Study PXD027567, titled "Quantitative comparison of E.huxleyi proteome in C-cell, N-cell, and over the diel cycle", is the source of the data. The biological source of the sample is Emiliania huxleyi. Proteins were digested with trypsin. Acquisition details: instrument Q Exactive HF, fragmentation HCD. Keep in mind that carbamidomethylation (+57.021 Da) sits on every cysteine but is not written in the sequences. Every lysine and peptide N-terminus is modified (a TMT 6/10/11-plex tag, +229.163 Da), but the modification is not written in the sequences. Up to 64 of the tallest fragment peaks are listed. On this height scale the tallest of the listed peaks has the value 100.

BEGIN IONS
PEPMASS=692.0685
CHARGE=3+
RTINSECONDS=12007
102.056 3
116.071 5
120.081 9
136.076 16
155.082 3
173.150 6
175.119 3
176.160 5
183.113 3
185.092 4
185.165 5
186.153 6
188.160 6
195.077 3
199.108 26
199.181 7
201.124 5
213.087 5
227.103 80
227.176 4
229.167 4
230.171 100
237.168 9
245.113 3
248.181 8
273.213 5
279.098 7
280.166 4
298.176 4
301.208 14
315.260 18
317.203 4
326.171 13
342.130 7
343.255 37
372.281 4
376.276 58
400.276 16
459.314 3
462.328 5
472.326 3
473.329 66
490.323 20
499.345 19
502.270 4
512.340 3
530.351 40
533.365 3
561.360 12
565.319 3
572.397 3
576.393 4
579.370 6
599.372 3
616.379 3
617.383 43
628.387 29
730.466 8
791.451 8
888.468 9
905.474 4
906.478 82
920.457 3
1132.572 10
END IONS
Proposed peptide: AVVEYDPEVLLSGPK
Estimated probability: 99%
Alternative assignments: none in contention
Modified residues: only the fixed ones; Calculated monoisotopic mass: 2073.1764 Da; Precursor error: +3.5 ppm; Taxon: Emiliania huxleyi; Neutral mass: 2073.184 Da
What each peak is:
376.276,y1+
473.329,y2+
237.168,y2++
530.351,y3+
617.383,y4+
730.466,y5+
301.208,b1+
400.276,b2+
499.345,b3+
628.387,b4+
791.451,b5+
906.478,b6+
1132.572,b8+
512.340,y3-H2O+
599.372,y4-H2O+
888.468,b6-H2O+
273.213,a1+
372.281,a2+
155.082,int. GP
183.113,int. LS-H2O
185.092,int. DP-CO
199.108,int. PE-CO
199.181,int. LL-CO
201.124,int. LS
213.087,int. DP
227.103,int. PE
227.176,int. LL
279.098,int. YD
326.171,int. PEV
342.130,int. DPE
102.056,immonium E
136.076,immonium Y
230.171,tag ion